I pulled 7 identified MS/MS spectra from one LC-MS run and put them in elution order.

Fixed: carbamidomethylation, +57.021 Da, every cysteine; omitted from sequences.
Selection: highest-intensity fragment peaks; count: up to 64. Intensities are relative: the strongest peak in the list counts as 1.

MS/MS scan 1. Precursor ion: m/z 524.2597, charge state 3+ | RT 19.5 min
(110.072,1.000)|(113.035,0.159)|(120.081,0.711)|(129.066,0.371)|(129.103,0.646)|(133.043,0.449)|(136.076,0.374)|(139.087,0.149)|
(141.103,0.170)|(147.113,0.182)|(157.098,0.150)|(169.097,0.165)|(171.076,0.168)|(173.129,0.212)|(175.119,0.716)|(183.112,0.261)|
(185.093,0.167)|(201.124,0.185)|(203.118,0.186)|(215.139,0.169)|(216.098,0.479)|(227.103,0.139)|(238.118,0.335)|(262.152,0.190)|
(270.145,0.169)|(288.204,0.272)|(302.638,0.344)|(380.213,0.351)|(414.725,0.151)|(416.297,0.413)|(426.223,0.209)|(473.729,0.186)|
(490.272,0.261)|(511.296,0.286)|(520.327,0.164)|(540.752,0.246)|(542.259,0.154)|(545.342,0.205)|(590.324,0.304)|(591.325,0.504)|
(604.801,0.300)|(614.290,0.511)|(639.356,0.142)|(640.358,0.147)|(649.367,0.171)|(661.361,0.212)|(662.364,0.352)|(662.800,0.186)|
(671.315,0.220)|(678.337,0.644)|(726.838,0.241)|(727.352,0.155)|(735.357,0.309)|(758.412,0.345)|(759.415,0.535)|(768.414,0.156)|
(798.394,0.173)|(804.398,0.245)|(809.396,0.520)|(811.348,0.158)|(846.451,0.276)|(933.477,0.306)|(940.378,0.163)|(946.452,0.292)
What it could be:
1. TNFNDRYDEIRK - 0.99
Mods: none; Error: +2.4 ppm; Share of listed intensity explained: 25%; Cleavages seen: 7 of 11
Peak identities: imm F = 120.081 | y_1-H2O = 129.103 | imm Y = 136.076 | y_1 = 147.113 | b_2 = 216.098 | y_3 = 416.297 | y_7²⁺ = 490.272 | y_4 = 545.342 | y_9²⁺ = 604.801 | y_10²⁺ = 678.337 | y_11-NH3²⁺ = 726.838 | y_11²⁺ = 735.357

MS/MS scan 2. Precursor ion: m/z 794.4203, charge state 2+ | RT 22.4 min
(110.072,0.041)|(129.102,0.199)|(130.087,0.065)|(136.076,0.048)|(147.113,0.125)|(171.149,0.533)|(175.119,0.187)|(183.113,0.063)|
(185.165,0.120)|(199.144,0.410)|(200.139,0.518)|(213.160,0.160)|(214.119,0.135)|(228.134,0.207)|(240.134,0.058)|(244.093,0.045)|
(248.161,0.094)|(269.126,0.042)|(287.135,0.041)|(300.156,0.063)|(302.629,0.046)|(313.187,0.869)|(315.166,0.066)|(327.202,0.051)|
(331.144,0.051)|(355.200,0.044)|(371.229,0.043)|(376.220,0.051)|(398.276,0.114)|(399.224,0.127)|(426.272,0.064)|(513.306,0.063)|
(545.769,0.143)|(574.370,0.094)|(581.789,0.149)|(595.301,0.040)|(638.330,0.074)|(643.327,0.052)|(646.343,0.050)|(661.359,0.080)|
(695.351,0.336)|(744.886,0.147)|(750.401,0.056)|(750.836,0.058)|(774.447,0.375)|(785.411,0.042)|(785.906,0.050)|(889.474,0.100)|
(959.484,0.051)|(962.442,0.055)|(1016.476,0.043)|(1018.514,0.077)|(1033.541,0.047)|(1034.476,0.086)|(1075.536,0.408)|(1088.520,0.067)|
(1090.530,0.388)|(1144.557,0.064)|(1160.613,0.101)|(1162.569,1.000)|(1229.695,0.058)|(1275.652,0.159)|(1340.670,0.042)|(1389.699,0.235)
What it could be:
1. VVNISGEDIREGATK - 0.99
Mods: none; Error: -0.2 ppm; Share of listed intensity explained: 73%; Cleavages seen: 12 of 14
Peak identities: y_1-H2O = 129.102 | y_1-NH3 = 130.087 | y_1 = 147.113 | a_2 = 171.149 | b_2 = 199.144 | NI-CO internal = 200.139 | VN internal = 214.119 | NI internal = 228.134 | y_2 = 248.161 | b_3 = 313.187 | NIS internal = 315.166 | VNI internal = 327.202 | y_4 = 376.220 | a_4 = 398.276 | b_4 = 426.272 | b_5 = 513.306 | y_11²⁺ = 581.789 | y_12²⁺ = 638.330 | y_6 = 661.359 | y_13²⁺ = 695.351 | y_14²⁺ = 744.886 | y_7 = 774.447 | precursor-H2O²⁺ = 785.411 | precursor-NH3²⁺ = 785.906 | y_8 = 889.474 | y_9 = 1018.514 | y_10 = 1075.536 | y_11-H2O = 1144.557 | y_11 = 1162.569 | y_12 = 1275.652 | b_13 = 1340.670 | y_13 = 1389.699

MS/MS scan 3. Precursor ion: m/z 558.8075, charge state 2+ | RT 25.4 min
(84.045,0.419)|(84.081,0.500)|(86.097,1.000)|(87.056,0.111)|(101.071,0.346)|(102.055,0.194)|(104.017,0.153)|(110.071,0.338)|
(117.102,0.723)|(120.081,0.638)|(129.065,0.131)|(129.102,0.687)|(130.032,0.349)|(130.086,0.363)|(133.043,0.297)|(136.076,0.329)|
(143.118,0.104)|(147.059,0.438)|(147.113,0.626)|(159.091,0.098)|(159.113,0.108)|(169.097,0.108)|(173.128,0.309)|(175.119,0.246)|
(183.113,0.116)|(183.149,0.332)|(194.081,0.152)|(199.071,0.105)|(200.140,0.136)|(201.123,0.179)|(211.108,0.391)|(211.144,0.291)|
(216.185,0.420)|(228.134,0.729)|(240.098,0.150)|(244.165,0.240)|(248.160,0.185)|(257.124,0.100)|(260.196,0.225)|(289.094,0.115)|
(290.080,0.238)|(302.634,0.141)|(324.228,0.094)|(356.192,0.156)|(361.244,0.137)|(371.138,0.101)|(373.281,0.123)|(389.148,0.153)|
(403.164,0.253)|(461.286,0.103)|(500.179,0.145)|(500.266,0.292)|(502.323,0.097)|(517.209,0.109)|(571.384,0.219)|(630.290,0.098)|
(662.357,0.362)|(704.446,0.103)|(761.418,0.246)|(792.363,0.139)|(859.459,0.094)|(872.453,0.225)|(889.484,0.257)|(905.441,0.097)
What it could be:
1. VQQVCEILK - 0.99
Mods: only the fixed ones; Error: -0.4 ppm; Share of listed intensity explained: 50%; Cleavages seen: 7 of 8
Peak identities: imm E-H2O = 84.045 | imm K-NH3 = 84.081 | imm L/I = 86.097 | imm Q = 101.071 | imm E = 102.055 | y_1-H2O = 129.102 | y_1-NH3 = 130.086 | imm C(cam) = 133.043 | y_1 = 147.113 | a_2 = 200.140 | b_2-NH3 = 211.108 | b_2 = 228.134 | y_2 = 260.196 | b_3 = 356.192 | VCE-H2O internal = 371.138 | y_3 = 373.281 | VCE internal = 389.148 | CEI internal = 403.164 | y_8-H2O²⁺ = 500.266 | y_4 = 502.323 | QVCE internal = 517.209 | y_5 = 662.357 | y_6 = 761.418 | y_7-NH3 = 872.453 | y_7 = 889.484

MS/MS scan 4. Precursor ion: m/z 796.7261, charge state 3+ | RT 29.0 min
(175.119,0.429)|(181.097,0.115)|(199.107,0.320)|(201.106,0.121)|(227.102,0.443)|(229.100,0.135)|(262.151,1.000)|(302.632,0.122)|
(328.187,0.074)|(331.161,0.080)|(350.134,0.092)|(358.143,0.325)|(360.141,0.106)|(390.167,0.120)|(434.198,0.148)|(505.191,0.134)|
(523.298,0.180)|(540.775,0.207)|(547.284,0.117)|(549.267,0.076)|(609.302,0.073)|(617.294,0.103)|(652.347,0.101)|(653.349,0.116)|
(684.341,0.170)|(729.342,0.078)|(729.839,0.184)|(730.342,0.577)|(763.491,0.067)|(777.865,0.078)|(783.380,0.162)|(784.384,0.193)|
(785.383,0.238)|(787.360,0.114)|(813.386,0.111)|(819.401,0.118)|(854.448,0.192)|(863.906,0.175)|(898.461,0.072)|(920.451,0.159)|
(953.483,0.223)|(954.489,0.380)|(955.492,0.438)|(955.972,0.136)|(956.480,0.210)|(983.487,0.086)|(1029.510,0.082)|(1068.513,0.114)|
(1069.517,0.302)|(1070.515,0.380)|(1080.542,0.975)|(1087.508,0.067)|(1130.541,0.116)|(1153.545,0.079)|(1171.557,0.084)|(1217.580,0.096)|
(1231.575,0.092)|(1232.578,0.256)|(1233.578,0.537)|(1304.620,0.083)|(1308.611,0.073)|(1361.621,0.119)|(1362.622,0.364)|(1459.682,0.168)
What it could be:
1. KSDFALTASYSHPEGLHIGDSR - 0.99
Mods: none; Error: +2.5 ppm; Share of listed intensity explained: 46%; Cleavages seen: 17 of 21
Peak identities: y_1 = 175.119 | b_2-NH3 = 199.107 | PE internal = 227.102 | y_2 = 262.151 | b_3 = 331.161 | SDF internal = 350.134 | y_4 = 434.198 | y_10²⁺ = 540.775 | y_5 = 547.284 | b_5 = 549.267 | y_11²⁺ = 609.302 | y_6 = 684.341 | y_14²⁺ = 777.865 | b_15-H2O²⁺ = 787.360 | y_15²⁺ = 813.386 | y_8 = 854.448 | y_16²⁺ = 863.906 | y_17²⁺ = 920.451 | y_18²⁺ = 955.972 | y_18²⁺ isotope = 956.480 | y_9 = 983.487 | y_19²⁺ = 1029.510 | y_10 = 1080.542 | y_21²⁺ = 1130.541 | b_11-H2O = 1153.545 | b_11 = 1171.557 | y_12 = 1304.620 | b_12 = 1308.611

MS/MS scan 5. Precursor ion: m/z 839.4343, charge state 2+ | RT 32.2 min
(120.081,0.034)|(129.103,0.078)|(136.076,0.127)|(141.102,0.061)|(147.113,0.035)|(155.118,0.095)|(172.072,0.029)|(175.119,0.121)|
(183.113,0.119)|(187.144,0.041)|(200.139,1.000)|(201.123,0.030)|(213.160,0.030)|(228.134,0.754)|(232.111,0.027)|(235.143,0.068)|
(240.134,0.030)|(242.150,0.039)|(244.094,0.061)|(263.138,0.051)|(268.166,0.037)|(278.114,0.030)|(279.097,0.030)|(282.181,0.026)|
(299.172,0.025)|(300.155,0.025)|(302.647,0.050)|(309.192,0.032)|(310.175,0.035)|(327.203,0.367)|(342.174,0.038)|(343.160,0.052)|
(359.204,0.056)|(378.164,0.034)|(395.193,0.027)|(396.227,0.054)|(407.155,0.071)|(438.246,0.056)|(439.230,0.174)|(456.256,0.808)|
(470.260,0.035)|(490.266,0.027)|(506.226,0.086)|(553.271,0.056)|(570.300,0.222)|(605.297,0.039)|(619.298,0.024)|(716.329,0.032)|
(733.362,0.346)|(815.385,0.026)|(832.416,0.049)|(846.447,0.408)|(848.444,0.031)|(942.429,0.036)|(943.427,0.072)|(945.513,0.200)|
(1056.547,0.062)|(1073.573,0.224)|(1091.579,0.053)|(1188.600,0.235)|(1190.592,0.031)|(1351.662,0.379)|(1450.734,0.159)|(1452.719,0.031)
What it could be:
1. NIVYDQVLYNPPSR - 0.99
Mods: none; Error: +1.1 ppm; Share of listed intensity explained: 80%; Cleavages seen: 10 of 13
Peak identities: imm Y = 136.076 | y_1 = 175.119 | a_2 = 200.139 | IV internal = 213.160 | b_2 = 228.134 | VY-CO internal = 235.143 | DQ internal = 244.094 | VY internal = 263.138 | YN internal = 278.114 | YD internal = 279.097 | b_3-H2O = 309.192 | b_3-NH3 = 310.175 | b_3 = 327.203 | y_3-NH3 = 342.174 | DQV internal = 343.160 | y_3 = 359.204 | VYD internal = 378.164 | YDQ internal = 407.155 | y_4-H2O = 438.246 | y_4-NH3 = 439.230 | y_4 = 456.256 | b_4 = 490.266 | VYDQ internal = 506.226 | y_5-NH3 = 553.271 | y_5 = 570.300 | b_5 = 605.297 | b_6-NH3 = 716.329 | b_7 = 832.416 | y_7 = 846.447 | b_8 = 945.513 | y_9-NH3 = 1056.547 | y_9 = 1073.573 | y_10 = 1188.600 | y_11 = 1351.662 | y_12 = 1450.734

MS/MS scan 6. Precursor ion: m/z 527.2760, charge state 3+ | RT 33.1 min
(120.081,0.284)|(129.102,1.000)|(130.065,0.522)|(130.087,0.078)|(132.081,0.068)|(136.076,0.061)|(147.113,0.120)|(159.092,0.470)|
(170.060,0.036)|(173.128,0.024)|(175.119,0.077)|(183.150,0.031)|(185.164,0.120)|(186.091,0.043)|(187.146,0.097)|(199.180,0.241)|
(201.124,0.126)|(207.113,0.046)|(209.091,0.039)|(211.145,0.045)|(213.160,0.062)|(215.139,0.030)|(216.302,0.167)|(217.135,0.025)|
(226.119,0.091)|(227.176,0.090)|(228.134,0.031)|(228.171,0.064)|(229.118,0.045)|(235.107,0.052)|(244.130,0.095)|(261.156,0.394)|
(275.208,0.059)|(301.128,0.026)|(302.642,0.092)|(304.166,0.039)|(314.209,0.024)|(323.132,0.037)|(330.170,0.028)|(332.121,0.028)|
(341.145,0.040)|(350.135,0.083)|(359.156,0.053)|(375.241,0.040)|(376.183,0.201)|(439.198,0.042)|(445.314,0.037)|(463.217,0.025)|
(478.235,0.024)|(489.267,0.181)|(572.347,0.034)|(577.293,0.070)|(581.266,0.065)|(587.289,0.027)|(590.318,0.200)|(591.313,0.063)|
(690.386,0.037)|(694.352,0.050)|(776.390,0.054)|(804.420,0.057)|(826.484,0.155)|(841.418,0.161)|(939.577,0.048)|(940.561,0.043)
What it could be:
1. VKFSDINWTIDNK - 0.99
Mods: none; Error: +1.2 ppm; Share of listed intensity explained: 52%; Cleavages seen: 10 of 12
Peak identities: imm F = 120.081 | y_1-H2O = 129.102 | y_1-NH3 = 130.087 | y_1 = 147.113 | imm W = 159.092 | b_2-NH3 = 211.145 | b_2 = 228.171 | y_2-NH3 = 244.130 | y_2 = 261.156 | FSD internal = 350.135 | y_3-NH3 = 359.156 | b_3 = 375.241 | y_3 = 376.183 | FSDI internal = 463.217 | y_4 = 489.267 | b_5 = 577.293 | y_5 = 590.318 | b_6 = 690.386 | y_6 = 776.390 | b_7 = 804.420

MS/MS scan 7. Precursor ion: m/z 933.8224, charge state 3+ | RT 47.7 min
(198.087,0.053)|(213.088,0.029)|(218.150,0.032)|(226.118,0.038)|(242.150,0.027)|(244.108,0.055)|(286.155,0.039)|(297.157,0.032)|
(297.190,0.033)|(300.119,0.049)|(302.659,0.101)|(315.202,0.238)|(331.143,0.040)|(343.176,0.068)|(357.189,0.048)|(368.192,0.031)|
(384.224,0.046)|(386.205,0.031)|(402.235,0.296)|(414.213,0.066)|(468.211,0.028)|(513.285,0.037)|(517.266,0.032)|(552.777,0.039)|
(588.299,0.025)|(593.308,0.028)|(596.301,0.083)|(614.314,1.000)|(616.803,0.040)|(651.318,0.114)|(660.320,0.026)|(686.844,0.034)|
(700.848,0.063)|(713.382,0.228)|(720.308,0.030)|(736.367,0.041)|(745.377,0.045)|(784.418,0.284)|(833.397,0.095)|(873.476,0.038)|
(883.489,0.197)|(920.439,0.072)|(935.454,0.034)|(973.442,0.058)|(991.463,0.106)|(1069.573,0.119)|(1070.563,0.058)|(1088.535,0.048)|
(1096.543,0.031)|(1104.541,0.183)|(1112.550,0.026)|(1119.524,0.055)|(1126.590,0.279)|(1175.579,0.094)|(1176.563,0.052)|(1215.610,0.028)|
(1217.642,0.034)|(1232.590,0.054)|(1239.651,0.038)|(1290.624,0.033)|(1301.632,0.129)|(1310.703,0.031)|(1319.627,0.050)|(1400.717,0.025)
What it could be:
1. SAYFNHLSAIAGSVAALGWVAVPDSPAK - 0.99
Mods: none; Error: +2.2 ppm; Share of listed intensity explained: 84%; Cleavages seen: 20 of 27
Peak identities: PD internal = 213.088 | y_2 = 218.150 | IAG internal = 242.150 | GW internal = 244.108 | WV internal = 286.155 | y_3-H2O = 297.190 | PDS internal = 300.119 | y_3 = 315.202 | GWV internal = 343.176 | y_7²⁺ = 357.189 | y_4-H2O = 384.224 | y_4 = 402.235 | GWVA internal = 414.213 | PDSPA internal = 468.211 | y_5 = 517.266 | b_10²⁺ = 552.777 | b_11²⁺ = 588.299 | y_6-H2O = 596.301 | y_6 = 614.314 | b_12²⁺ = 616.803 | b_13-H2O²⁺ = 651.318 | b_13²⁺ = 660.320 | b_14-H2O²⁺ = 700.848 | y_7 = 713.382 | b_6 = 720.308 | b_15-H2O²⁺ = 736.367 | b_15²⁺ = 745.377 | y_8 = 784.418 | b_7 = 833.397 | y_9 = 883.489 | b_8 = 920.439 | b_9-H2O = 973.442 | b_9 = 991.463 | y_10 = 1069.573 | b_10 = 1104.541 | y_11 = 1126.590 | b_11 = 1175.579 | b_12 = 1232.590 | y_12 = 1239.651 | b_13-H2O = 1301.632 | y_13 = 1310.703 | b_13 = 1319.627 | b_14-H2O = 1400.717

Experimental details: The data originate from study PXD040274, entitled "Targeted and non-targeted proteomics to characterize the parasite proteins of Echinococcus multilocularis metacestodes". Derived from Echinococcus multilocularis. Sample conditions: material: metacestode vesicle tissue; method: nanoLC C18, Q Exactive, data-dependent label-free. Enzyme used for proteolysis: trypsin. Fragmentation used: HCD.